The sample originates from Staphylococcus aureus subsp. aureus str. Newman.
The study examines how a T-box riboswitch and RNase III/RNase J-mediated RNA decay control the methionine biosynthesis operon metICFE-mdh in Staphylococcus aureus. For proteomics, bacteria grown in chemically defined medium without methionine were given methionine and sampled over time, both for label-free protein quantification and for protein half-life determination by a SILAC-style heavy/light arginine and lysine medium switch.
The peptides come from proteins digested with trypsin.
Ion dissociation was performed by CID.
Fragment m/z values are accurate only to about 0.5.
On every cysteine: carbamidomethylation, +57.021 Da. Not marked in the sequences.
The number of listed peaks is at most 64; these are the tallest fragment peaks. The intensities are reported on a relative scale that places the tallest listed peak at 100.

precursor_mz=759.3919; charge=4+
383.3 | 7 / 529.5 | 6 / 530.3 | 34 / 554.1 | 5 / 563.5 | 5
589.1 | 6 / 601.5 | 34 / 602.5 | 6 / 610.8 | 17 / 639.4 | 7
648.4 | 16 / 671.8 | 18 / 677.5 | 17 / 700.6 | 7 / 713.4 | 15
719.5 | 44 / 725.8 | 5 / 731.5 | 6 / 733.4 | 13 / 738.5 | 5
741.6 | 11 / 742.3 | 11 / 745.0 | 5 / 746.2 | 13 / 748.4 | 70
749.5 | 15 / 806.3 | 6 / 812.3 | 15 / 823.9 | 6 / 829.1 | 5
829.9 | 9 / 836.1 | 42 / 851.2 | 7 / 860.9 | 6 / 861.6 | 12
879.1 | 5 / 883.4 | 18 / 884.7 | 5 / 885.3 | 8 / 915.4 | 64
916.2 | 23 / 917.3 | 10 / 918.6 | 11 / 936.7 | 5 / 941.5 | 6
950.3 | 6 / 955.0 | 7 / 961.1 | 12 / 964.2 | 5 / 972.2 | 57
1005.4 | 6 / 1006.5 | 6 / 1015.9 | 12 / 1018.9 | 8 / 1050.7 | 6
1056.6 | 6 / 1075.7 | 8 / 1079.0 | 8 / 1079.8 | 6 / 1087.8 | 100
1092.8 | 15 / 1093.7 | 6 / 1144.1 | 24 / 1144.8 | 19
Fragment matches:
  383.3 y3 +NNK[Label:13C(6)15N(2)]
  530.3 y4 +F
  601.5 y5 +A
  748.4 y6 +F
  861.6 y7 +I
  918.6 y8 +G
  1092.8 y10 +SS
  851.2 b15^2
  915.4 b16^2 +E
  610.8 b16^3
  1015.9 b18^2 +IS
  1087.8 b20^2 +SG
  1144.1 b21^2 +I
  812.3 b22^3 +F
  836.1 b23^3 +A
  961.1 b26^3 +FNN
  731.5 y6-NH3
  1075.7 b10-H2O or y10-NH3
  602.5 y5 isotope
  749.5 y6 isotope
Candidates, best first:
* IVEEK[Label:13C(6)15N(2)]DATQAEK[Label:13C(6)15N(2)]DINEISSGIFAFNNK[Label:13C(6)15N(2)]	very high, 99%
Formula: C113[13C]18H208N28[15N]6O47 | Calculated monoisotopic mass: 3033.5357 Da | Backbone bonds with an ion: 11 of 26 | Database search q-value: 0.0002 | Protein: Bifunctional protein GlmU (glmU, Q99WA4) | Protein's organism: Staphylococcus aureus